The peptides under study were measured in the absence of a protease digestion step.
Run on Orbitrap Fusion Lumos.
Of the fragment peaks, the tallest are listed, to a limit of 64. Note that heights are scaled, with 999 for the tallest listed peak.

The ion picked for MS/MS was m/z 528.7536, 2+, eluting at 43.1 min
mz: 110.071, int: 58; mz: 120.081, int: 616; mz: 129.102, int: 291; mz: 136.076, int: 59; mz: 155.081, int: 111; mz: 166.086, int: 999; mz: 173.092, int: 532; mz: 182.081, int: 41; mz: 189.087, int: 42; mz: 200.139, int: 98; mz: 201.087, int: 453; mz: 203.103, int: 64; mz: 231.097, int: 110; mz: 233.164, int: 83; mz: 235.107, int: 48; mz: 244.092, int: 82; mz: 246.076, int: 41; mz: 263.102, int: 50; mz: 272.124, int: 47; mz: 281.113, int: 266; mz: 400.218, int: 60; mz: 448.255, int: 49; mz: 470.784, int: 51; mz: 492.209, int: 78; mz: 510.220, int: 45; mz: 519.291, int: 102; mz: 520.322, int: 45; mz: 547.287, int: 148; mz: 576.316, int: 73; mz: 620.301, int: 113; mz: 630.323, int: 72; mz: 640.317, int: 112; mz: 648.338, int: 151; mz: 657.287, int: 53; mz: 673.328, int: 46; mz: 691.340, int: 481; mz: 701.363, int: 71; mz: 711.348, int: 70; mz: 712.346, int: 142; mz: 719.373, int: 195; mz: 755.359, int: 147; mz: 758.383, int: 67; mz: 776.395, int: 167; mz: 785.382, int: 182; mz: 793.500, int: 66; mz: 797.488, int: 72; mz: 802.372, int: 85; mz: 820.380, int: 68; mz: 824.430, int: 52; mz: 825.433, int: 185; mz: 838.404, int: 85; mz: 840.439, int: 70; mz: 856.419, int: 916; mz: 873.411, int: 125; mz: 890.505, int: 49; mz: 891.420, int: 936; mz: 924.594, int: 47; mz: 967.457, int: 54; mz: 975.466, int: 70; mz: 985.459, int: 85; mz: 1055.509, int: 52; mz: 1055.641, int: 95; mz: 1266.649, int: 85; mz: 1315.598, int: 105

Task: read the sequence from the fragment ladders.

The precursor sits at m/z 528.7536 with charge 2+, so the neutral mass is 1055.493 Da.

With water plus a proton (19.018) as the starting point, the y ladder from the C-terminus reads:
y1 166.086: +147.068 = F
y2 281.113: +115.027 = D
y? 510.220: +229.107 = a gap that fits Q + T (order open)
y? 657.287: +147.067 = F
y? 785.382: +128.095 = K
y? 856.419: +71.037 = A
y? 985.459: +129.040 = E
Step from the last y ion to MH+: 71.04 = A

b ions read from the N-terminal end; the starting point is a proton (1.007):
b2 201.087: +200.080 = a gap that fits A + E, or C + P (order open)
b3 272.124: +71.037 = A
b4 400.218: +128.094 = K
b5 547.287: +147.069 = F
b6 648.338: +101.051 = T
b7 719.373: +71.035 = A
b8 776.395: +57.022 = G
b9 891.420: +115.025 = D
The whole peptide (MH+ - H2O) lies 147.07 above the last b ion, matching F

Peptide: AEAKFTAGDF | calculated mass: 1055.492 Da.

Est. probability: 99%
Marked peaks: y1+ = 166.086, y2+ = 281.113, y5+ = 510.220, y6+ = 657.287, y7+ = 785.382, y8+ = 856.419, y9+ = 985.459, b2+ = 201.087, b3+ = 272.124, b4+ = 400.218, b5+ = 547.287, b6+ = 648.338, b7+ = 719.373, b8+ = 776.395, b9+ = 891.420, y2-H2O+ = 263.102, y5-H2O+ = 492.209, y8-H2O+ = 838.404, y9-H2O+ = 967.457, b6-H2O+ = 630.323, b7-H2O+ = 701.363, b8-H2O+ = 758.383, b9-H2O+ = 873.411, a2+ = 173.092, a5+ = 519.291, internal-AK = 200.139, internal-AGD = 244.092, internal-AKFT = 448.255, Imm-F = 120.081